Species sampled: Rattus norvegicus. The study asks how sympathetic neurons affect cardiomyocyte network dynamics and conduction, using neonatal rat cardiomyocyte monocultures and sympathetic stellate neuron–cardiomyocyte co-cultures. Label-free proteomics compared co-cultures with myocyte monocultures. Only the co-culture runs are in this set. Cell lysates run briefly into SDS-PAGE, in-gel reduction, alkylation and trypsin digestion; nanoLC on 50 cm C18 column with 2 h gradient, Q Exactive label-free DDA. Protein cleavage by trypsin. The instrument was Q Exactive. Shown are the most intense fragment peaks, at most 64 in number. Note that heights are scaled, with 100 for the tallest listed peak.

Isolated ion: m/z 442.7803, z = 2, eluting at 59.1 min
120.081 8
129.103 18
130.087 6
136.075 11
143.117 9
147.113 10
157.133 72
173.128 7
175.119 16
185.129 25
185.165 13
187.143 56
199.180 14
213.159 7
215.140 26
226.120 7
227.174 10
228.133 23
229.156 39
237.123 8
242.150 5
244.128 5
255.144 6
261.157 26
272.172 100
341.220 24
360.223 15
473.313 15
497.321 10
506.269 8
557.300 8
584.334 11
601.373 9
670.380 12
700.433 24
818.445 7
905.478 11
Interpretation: AIVQLVNK, 0.99
Modifications: none
Monoisotopic mass: 883.5491 Da
Error: -3.4 ppm
Annotation:
120.081 8 n/a
129.103 18 y1-H2O
130.087 6 y1-NH3
136.075 11 n/a
143.117 9 n/a
147.113 10 y1
157.133 72 a2
173.128 7 n/a
175.119 16 n/a
185.129 25 b2
185.165 13 n/a
187.143 56 n/a
199.180 14 n/a
213.159 7 n/a
215.140 26 n/a
226.120 7 n/a
227.174 10 n/a
228.133 23 n/a
229.156 39 n/a
237.123 8 n/a
242.150 5 n/a
244.128 5 y2-NH3
255.144 6 n/a
261.157 26 y2
272.172 100 n/a
341.220 24 IVQ internal
360.223 15 y3
473.313 15 y4
497.321 10 n/a
506.269 8 n/a
557.300 8 n/a
584.334 11 y5-NH3
601.373 9 y5
670.380 12 n/a
700.433 24 y6
818.445 7 n/a
905.478 11 n/a